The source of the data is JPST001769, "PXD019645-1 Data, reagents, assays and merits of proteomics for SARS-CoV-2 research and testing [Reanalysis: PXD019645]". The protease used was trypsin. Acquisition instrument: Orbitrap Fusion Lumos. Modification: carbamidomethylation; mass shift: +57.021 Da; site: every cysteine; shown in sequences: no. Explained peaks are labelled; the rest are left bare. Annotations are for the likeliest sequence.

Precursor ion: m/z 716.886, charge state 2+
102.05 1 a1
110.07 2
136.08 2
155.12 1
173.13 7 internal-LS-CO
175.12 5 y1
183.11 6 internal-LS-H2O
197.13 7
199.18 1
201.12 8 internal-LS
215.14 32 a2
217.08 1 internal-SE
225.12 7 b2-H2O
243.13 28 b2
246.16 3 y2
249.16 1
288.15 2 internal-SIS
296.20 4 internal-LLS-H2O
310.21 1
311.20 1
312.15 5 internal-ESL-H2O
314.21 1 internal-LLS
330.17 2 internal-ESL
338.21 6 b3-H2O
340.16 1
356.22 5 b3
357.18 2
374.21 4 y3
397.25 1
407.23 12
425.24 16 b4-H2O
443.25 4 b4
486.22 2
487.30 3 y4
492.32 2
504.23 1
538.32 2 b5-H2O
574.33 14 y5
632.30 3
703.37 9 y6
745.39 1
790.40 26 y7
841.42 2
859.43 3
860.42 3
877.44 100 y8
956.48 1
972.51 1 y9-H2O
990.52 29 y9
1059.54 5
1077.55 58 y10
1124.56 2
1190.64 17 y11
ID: ELLSISSESLQAR (99%)
Elemental formula: C60H105N17O23 | Theoretical neutral mass: 1431.7569 Da | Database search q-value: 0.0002